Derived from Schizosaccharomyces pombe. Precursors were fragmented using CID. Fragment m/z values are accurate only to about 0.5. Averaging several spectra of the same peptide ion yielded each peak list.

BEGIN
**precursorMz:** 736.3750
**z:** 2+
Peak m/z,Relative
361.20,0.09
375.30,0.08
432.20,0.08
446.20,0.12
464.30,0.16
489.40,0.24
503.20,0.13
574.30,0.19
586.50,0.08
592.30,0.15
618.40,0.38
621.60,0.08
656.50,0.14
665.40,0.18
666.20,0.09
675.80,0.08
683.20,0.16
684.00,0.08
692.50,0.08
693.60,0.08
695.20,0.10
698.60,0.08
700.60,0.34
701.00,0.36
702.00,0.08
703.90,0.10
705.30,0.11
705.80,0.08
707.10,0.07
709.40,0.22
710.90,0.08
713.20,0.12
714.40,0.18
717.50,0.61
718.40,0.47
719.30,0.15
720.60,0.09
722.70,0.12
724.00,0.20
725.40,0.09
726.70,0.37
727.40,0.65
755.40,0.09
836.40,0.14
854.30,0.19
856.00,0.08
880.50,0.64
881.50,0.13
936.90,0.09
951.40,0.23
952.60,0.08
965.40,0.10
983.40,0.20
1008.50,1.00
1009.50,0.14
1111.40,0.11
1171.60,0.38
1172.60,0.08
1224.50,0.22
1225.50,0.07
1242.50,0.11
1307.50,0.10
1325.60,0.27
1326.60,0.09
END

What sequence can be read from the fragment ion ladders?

The precursor is at m/z 736.3750, its charge is 2+, and its neutral mass is 1470.735 Da.

Starting from water plus a proton (19.018), the y series reads from the C-terminus:
y? 361.20: +342.18 = a gap (could be R + W, in either order)
y? 489.40: +128.20 = K/Q
y? 618.40: +129.00 = E
y? 717.50: +99.10 = V
y? 880.50: +163.00 = Y
y? 951.40: +70.90 = A
y? 1008.50: +57.10 = G
y? 1171.60: +163.10 = Y
y? 1242.50: +70.90 = A
The gap from the last y ion to the whole peptide (MH+) is 229.24, which corresponds to a gap (could be D + N, or K/Q + T, in either order)

From the N-terminus, the b series, with one proton (1.007) as its origin:
b? 464.30: +463.29 = a stretch of undetermined residues
b? 592.30: +128.00 = a gap (could be K/Q, or A + G, in either order)
b? 755.40: +163.10 = Y
b? 854.30: +98.90 = V
b? 983.40: +129.10 = E
b? 1111.40: +128.00 = K/Q
b? 1224.50: +113.10 = L/I
b? 1325.60: +101.10 = T
How far from the last b ion to MH+ minus water? 128.13 = K/Q

These singly charged ions give only part of the sequence: [gap 229.24]AYGAYVE(K/Q)LT(K/Q). L = Leu or Ile.

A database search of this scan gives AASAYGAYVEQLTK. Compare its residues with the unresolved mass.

Gap 229.24 -> AAS (229.106)
The peptide's calculated mass is 1470.735 Da.

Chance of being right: 99%
Interpreted peaks:
y3+: 361.20
b5-H2O+: 446.20
b5+: 464.30
y4+: 489.40
b6-H2O+: 503.20
b7-H2O+: 574.30
y10++: 586.50
b7+: 592.30
y5+: 618.40
y12++: 665.40
y13++: 701.00
y6+: 717.50
precursor-H2O++: 727.40
b8+: 755.40
b9-H2O+: 836.40
b9+: 854.30
y7+: 880.50
y7+ iso1: 881.50
y8+: 951.40
y8+ iso1: 952.60
b10-H2O+: 965.40
b10+: 983.40
y9+: 1008.50
y9+ iso1: 1009.50
b11+: 1111.40
y10+: 1171.60
y10+ iso1: 1172.60
b12+: 1224.50
b12+ iso1: 1225.50
y11+: 1242.50
b13-H2O+: 1307.50
b13+: 1325.60
b13+ iso1: 1326.60